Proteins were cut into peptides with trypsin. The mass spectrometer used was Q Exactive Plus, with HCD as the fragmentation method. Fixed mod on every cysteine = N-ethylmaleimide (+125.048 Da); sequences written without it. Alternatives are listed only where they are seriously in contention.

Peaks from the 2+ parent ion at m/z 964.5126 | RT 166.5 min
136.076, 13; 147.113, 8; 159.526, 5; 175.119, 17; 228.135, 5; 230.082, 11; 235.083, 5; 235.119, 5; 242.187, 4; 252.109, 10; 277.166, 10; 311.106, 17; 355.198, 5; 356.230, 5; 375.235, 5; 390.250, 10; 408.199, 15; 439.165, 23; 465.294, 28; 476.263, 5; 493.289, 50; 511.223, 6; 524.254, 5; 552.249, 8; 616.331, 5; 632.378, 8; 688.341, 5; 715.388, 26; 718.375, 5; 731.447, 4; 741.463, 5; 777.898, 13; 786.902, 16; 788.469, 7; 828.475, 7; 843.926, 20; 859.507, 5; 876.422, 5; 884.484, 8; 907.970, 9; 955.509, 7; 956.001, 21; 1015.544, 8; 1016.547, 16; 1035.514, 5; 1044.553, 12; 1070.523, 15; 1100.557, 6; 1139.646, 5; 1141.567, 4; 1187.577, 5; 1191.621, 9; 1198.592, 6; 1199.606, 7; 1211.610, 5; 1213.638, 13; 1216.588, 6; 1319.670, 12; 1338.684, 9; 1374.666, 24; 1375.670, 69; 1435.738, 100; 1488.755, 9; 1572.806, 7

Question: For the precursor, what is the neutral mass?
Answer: 1927.011 Da, the result of (m/z minus 1.00728) times 2.

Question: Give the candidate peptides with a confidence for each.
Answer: IKNHPFFSEIPWGSIR
Confidence: very strong, 99%

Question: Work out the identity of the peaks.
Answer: 1435.738 y12 | 493.289 b4 | 465.294 a4 | 715.388 y6 | 956.001 parent-17(2+) | 843.926 y14(2+) | 175.119 y1 | 786.902 y13(2+) | 777.898 y13-18(2+) | 1213.638 b10 | 1044.553 y9 | 252.109 int(NH) | 1191.621 y10 | 1338.684 y11 | 907.970 y15(2+) | 884.484 b7 | 955.509 parent-18(2+) | 1572.806 y13 | 828.475 y7 | 511.223 int(FFSE) | 1100.557 b9 | 375.235 y3 | 235.119 int(HP) | 476.263 b4-17 | 718.375 y12(2+) | 356.230 b3 | 242.187 b2

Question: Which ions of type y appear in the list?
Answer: y1, y3, y6, y7, y9, y10, y11, y12, y13, y14 and y15.

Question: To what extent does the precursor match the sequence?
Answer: A theoretical m/z of 964.5125 puts the error at +0.1 ppm.

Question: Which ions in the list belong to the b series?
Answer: b2, b3, b4, b7, b9 and b10.